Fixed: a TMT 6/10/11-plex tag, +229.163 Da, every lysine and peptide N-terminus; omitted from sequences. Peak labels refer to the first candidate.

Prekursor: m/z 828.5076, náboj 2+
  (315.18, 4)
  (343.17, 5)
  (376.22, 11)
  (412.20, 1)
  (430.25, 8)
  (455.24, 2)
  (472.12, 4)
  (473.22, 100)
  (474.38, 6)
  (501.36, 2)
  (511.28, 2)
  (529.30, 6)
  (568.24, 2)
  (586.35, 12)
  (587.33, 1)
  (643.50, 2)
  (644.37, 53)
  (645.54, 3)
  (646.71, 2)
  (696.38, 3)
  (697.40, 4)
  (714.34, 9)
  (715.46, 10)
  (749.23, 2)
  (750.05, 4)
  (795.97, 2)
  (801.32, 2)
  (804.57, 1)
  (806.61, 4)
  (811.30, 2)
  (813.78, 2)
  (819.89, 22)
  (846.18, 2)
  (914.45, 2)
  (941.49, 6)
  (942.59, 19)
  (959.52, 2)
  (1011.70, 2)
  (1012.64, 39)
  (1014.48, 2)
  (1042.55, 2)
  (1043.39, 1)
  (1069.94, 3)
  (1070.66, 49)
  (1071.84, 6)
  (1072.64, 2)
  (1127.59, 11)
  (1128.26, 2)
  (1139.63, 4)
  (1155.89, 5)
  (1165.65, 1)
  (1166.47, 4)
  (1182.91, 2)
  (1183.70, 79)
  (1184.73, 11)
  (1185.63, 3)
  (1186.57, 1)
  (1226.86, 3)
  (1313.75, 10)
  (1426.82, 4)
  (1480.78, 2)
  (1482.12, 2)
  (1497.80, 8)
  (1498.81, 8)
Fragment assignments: 315.18 a1, 343.17 b1, 376.22 y1, 412.20 b2-18, 430.25 b2, 473.22 y2, 474.38 y2+i, 501.36 a3, 511.28 b3-18, 529.30 b3, 586.35 y3, 587.33 y3+i, 644.37 b4, 645.54 b4+i, 696.38 y4-18, 714.34 y4, 715.46 b5, 941.49 y6, 942.59 b7, 1012.64 y7, 1042.55 a8, 1070.66 b8, 1071.84 b8+i, 1127.59 y8, 1165.65 b9-18, 1166.47 b9-17, 1183.70 b9, 1184.73 b9+i, 1313.75 y10
Proposed sequence: LSVDANLQIPK (0.99)
Monoisotopic mass: 1655.0024 Da
Precursor mass error: -1.0 ppm
Explained intensity: 81%
Species: Homo sapiens
Neutral mass: 1655.001 Da
Order not fixed by the main ion series: N6-L7

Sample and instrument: The material is from Homo sapiens. Conditions of this sample: material: nuclear lysate; extract: streptavidin enrichment of biotin-tagged chromatin proteins. For digestion, trypsin was used. MS2 spectra: CID, acquired on LTQ Orbitrap. Fragment tolerance: 0.5 m/z.